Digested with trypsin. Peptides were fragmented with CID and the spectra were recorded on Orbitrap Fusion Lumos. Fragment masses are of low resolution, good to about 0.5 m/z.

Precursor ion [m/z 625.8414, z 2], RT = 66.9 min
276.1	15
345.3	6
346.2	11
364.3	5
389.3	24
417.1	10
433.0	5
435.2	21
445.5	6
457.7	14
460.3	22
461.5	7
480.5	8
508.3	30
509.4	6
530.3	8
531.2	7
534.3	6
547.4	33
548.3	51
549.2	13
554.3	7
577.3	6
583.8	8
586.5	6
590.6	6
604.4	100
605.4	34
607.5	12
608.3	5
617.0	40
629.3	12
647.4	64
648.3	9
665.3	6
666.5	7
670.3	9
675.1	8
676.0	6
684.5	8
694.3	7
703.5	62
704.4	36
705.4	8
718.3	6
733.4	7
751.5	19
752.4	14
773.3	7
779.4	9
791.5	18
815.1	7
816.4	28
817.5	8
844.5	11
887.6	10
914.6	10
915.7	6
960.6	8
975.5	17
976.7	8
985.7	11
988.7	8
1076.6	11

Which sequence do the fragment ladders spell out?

The neutral mass of the precursor (m/z 625.8414, 2+) is 1249.668 Da.

y ions, from the C-terminus, starting at water plus a proton (19.018):
y2 276.1: +257.1 = possibly A + W, or C(+57.02) + P, or E + K/Q, or R + T
y3 389.3: +113.2 = L/I
y4 460.3: +71.0 = A
y5 547.4: +87.1 = S
y6 604.4: +57.0 = G
y7 703.5: +99.1 = V
y8 816.4: +112.9 = L/I
y9 887.6: +71.2 = A
y10 988.7: +101.1 = T
Beyond the last y ion, up to the whole peptide (MH+): 262.0 = possibly D + F, or D + M(+15.99), or M + M, or V + Y

b series | from N-terminus | start H+ (1.007):
b ion 364.3: +363.3 = a gap that this step does not resolve
b ion 435.2: +70.9 = A
b ion 548.3: +113.1 = L/I
b ion 647.4: +99.1 = V
b ion 791.5: +144.1 = possibly G + S
b ion 975.5: +184.0 = possibly A + L/I, or P + S
b ion 1076.6: +101.1 = T
The last b ion falls 156.1 short of MH+ minus water, which corresponds to R

Putting the steps together: (262.0 Da)TALVGSALTR. This is not a full sequence. Any L could be I.

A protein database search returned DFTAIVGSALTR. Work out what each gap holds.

Gap 262.0 -> DF (262.095)
Its calculated mass is 1249.667 Da, and the precursor gives 1249.668.

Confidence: firm, 99%
Annotation: 276.1 = y2, 346.2 = b3-H2O, 364.3 = b3, 389.3 = y3, 417.1 = b4-H2O, 435.2 = b4, 460.3 = y4, 547.4 = y5, 548.3 = b5, 549.2 = b5 iso1, 604.4 = y6, 605.4 = y6 iso1, 617.0 = precursor-H2O²⁺, 629.3 = b6-H2O, 647.4 = b6, 648.3 = b6 iso1, 703.5 = y7, 773.3 = b8-H2O, 791.5 = b8, 816.4 = y8, 817.5 = y8 iso1, 844.5 = b9-H2O, 887.6 = y9, 975.5 = b10, 976.7 = b10 iso1, 988.7 = y10, 1076.6 = b11